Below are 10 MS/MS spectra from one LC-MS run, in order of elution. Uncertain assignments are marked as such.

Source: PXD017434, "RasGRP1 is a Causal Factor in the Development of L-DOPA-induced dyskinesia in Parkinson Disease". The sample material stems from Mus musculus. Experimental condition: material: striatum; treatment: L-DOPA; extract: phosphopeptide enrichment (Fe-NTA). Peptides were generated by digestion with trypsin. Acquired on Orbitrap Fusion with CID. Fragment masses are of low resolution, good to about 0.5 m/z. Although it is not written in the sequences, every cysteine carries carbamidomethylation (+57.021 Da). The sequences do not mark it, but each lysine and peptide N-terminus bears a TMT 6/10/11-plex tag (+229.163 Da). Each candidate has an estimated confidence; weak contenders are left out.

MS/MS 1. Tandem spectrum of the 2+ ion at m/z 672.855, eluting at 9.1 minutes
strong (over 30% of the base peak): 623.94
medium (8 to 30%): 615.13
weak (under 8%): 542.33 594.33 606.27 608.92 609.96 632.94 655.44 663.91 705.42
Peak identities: 705.42 is y5, 542.33 is b3-H3PO4, 623.94 is precursor-H3PO4²⁺, 663.91 is precursor-H2O²⁺
Interpretation: RSS[Phospho]GSANK
Match confidence: 0.30
Alternative assignments: RS[Phospho]SGSANK, probability 0.25; anything else, probability 0.45
Positional isomers that this scan does not fully resolve.
Observed mass: 1343.695 Da

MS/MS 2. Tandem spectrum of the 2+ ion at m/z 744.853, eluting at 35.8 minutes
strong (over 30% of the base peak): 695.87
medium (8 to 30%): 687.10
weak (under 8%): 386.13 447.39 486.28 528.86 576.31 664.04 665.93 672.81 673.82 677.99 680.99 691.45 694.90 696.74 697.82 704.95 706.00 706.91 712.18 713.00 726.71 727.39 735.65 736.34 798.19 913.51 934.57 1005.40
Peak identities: 447.39 is y2 +AK, 576.31 is y3 +E, 691.45 is y4 +D, 913.51 is b6, 386.13 is b2-H3PO4, 695.87 is precursor-H3PO4²⁺
Interpretation: S[Phospho]SANEDEAK
Match confidence: 0.55
Alternative assignments: SS[Phospho]ANEDEAK, probability 0.45
Positional isomers that this scan does not fully resolve.
Species: Mus musculus
Observed mass: 1487.691 Da

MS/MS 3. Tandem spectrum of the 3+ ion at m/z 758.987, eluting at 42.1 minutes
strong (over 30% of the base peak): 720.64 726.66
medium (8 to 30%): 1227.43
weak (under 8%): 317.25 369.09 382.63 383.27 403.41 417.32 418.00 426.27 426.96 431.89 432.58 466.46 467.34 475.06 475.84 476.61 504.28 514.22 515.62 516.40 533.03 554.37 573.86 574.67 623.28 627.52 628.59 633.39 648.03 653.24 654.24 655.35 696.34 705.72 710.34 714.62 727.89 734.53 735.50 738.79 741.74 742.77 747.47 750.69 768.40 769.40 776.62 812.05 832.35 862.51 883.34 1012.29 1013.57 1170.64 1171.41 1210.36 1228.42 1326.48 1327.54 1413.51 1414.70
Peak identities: 653.24 is y6, 768.40 is y7 +D, 883.34 is y8 +D, 1012.29 is y9 +E, 1227.43 is y12 +GGT, 1326.48 is y13 +V, 1413.51 is y14 +S, 812.05 is b13²⁺, 514.22 is b3-H3PO4, 382.63 is b5-H3PO4²⁺, 426.27 is b6-H3PO4²⁺, 475.84 is b7-H3PO4²⁺, 504.28 is b8-H3PO4²⁺, 648.03 is b11-H3PO4²⁺, 417.32 is a2, 726.66 is precursor-H3PO4³⁺, 654.24 is y6+i, 1228.42 is y12+i, 1414.70 is y14+i
Interpretation: SQS[Phospho]LHSVGGTEDDSSCGSR
Match confidence: 0.65
Alternative assignments: S[Phospho]QSLHSVGGTEDDSSCGSR, probability 0.35
Positional isomers that this scan does not fully resolve.
Species: Mus musculus
Observed mass: 2273.939 Da

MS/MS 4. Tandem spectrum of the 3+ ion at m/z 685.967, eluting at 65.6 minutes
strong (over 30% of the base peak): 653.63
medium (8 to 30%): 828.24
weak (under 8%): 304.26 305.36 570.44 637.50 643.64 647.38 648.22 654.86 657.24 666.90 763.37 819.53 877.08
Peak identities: 304.26 is y2 +ER, 877.08 is b13²⁺, 828.24 is b13-H3PO4²⁺, 653.63 is precursor-H3PO4³⁺
Interpretation: YYGVSS[Phospho]RDAAEEDER
Match confidence: 0.30
Alternative assignments: YYGVS[Phospho]SRDAAEEDER, probability 0.25; anything else, probability 0.45
Positional isomers that this scan does not fully resolve.
Observed mass: 2054.879 Da

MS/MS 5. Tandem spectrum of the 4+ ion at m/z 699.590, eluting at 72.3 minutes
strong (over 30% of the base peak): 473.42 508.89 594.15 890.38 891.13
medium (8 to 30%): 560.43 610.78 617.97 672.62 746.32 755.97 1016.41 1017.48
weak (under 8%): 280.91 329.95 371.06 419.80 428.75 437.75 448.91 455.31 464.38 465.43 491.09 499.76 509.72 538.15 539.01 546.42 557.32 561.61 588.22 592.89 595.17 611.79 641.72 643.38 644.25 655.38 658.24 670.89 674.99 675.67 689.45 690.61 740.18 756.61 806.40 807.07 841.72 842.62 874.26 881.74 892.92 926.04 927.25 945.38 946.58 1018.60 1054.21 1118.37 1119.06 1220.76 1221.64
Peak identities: 1054.21 is y19²⁺, 689.45 is b4, 806.40 is b14²⁺
Interpretation: DESQAPTAAPEDAVPSVS[Phospho]TAADK
Match confidence: 0.20
Alternative assignments: DESQAPTAAPEDAVPS[Phospho]VSTAADK, probability 0.15; DESQAPTAAPEDAVPSVST[Phospho]AADK, probability 0.15; anything else, probability 0.50
Positional isomers that this scan does not fully resolve.
Observed mass: 2794.331 Da

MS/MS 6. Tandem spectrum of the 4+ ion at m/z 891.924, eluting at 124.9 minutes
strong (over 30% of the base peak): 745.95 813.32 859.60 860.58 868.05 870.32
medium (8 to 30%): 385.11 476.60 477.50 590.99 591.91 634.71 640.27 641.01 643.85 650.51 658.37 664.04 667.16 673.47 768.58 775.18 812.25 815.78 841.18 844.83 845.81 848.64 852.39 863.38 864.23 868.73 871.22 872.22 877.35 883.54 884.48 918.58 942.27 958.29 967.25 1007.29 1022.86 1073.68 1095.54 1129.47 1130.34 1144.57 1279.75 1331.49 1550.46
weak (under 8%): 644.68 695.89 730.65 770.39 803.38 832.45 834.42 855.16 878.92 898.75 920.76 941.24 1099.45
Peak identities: 385.11 is y3 +PLR, 813.32 is y6 +TCS[Phospho], 870.32 is y7 +G, 1129.47 is y10 +GDS, 1331.49 is y12 +SD, 775.18 is y14²⁺ +FA, 590.99 is b6²⁺, 1279.75 is b7 +V, 640.27 is b7²⁺, 643.85 is b14³⁺, 852.39 is y7-H2O, 859.60 is y8-H3PO4, 1130.34 is y10+i
Interpretation: KYSDVEVPASVTGHSFASDGDSGTCS[Phospho]PLR
Match confidence: 0.90
Alternative assignments: KYSDVEVPASVTGHSFASDGDSGT[Phospho]CSPLR, probability 0.05
Positional isomers that this scan does not fully resolve.
Species: Mus musculus
Observed mass: 3563.667 Da

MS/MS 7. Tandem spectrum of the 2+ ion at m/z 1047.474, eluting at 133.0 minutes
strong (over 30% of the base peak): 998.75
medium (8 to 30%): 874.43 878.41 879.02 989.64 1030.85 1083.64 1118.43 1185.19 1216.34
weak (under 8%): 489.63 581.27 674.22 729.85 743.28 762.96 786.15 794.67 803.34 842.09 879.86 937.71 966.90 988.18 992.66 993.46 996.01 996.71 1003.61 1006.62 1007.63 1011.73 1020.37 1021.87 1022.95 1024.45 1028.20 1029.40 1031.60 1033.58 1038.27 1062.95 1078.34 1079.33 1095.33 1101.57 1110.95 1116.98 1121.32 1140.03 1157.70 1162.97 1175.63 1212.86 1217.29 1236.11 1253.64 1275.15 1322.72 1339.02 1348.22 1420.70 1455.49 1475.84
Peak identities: 878.41 is y5, 1253.64 is y8 +MED, 1420.70 is y9 +S[Phospho], 674.22 is b4, 1101.57 is b7 +S[Phospho]ME, 1216.34 is b8 +D, 1322.72 is y9-H3PO4, 743.28 is b5-H3PO4, 874.43 is b6-H3PO4, 1118.43 is b8-H3PO4, 998.75 is precursor-H3PO4²⁺, 1217.29 is b8+i
Interpretation: AEEDS[Phospho]MEDPYELK
Match confidence: 0.99
Species: Mus musculus
Observed mass: 2092.933 Da

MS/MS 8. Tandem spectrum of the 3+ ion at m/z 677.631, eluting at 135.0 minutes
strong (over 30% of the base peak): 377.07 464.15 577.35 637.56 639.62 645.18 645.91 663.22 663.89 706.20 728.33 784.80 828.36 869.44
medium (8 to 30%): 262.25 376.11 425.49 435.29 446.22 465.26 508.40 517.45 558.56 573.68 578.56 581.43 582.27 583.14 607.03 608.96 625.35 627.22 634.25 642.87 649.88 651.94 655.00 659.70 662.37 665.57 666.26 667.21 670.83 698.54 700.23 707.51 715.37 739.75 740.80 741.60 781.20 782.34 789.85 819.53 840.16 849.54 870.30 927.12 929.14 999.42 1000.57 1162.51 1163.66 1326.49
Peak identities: 262.25 is y2 +SR, 377.07 is y3 +D, 464.15 is y4 +S, 577.35 is y5 +L, 706.20 is y6 +E, 869.44 is y7 +Y, 435.29 is y7²⁺, 627.22 is b3 +ST[Phospho]E, 999.42 is b7, 1162.51 is b8 +Y, 663.22 is b9²⁺ +Y, 784.80 is b11²⁺ +EL, 929.14 is b14²⁺ +SDS, 446.22 is y4-H2O, 645.18 is precursor-H3PO4³⁺, 465.26 is y4+i, 870.30 is y7+i, 1000.57 is b7+i, 1163.66 is b8+i
Interpretation: ST[Phospho]ELGSDYYELSDSR
Match confidence: 0.35
Alternative assignments: S[Phospho]TELGSDYYELSDSR, probability 0.35; STELGS[Phospho]DYYELSDSR, probability 0.20; STELGSDY[Phospho]YELSDSR, probability 0.05
Positional isomers that this scan does not fully resolve.
Species: Mus musculus
Observed mass: 2029.871 Da

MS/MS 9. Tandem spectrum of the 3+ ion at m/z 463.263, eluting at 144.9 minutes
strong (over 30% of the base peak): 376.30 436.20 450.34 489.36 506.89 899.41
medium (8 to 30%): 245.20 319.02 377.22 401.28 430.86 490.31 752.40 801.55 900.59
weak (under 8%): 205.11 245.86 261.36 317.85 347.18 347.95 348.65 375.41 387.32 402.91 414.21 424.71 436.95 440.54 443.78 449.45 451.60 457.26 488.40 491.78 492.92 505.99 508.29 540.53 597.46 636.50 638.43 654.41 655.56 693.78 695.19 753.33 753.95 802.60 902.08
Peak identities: 376.30 is y1 +K, 489.36 is y2 +L, 245.20 is y2²⁺, 636.50 is y3 +F, 319.02 is y3²⁺, 347.18 is y4²⁺ +G, 638.43 is b3 +QS[Phospho]L, 695.19 is b4 +G, 752.40 is b5 +G, 899.41 is b6 +F, 450.34 is b6²⁺, 506.89 is b7²⁺ +L, 508.29 is b2-NH3, 654.41 is b5-H3PO4, 801.55 is b6-H3PO4, 401.28 is b6-H3PO4²⁺, 430.86 is precursor-H3PO4³⁺, 377.22 is y1+i, 490.31 is y2+i, 655.56 is b5-H3PO4+i, 753.33 is b5+i, 802.60 is b6-H3PO4+i, 900.59 is b6+i
Interpretation: QS[Phospho]LGGFLK
Match confidence: 0.99
Species: Mus musculus
Observed mass: 1386.767 Da

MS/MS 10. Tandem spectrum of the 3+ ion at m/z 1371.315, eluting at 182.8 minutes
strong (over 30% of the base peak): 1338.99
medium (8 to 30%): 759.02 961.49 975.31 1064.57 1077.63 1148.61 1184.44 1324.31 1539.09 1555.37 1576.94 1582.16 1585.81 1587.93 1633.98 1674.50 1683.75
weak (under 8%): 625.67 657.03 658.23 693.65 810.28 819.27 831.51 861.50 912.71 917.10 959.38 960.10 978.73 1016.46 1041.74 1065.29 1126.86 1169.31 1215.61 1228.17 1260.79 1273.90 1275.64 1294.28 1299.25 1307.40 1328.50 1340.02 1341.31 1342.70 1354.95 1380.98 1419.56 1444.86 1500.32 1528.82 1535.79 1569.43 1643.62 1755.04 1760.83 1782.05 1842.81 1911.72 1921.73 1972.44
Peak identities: 1077.63 is y9, 1275.64 is y11 +PT, 917.10 is y16²⁺, 831.51 is b5, 959.38 is b6 +Q, 1585.81 is b12, 861.50 is y7-H2O, 759.02 is y14-H3PO4²⁺, 1674.50 is b31-H3PO4²⁺, 1338.99 is precursor-H3PO4³⁺
Interpretation: QEESQQPLTDLSPAGVTVLGAFGDS[Phospho]PTPTPDHEEPR
Match confidence: 0.60
Alternative assignments: QEESQQPLTDLSPAGVTVLGAFGDSPT[Phospho]PTPDHEEPR, probability 0.10; QEESQQPLTDLS[Phospho]PAGVTVLGAFGDSPTPTPDHEEPR, probability 0.10; QEESQQPLTDLSPAGVT[Phospho]VLGAFGDSPTPTPDHEEPR, probability 0.05; anything else, probability 0.15
Positional isomers that this scan does not fully resolve.
Species: Mus musculus
Observed mass: 4110.923 Da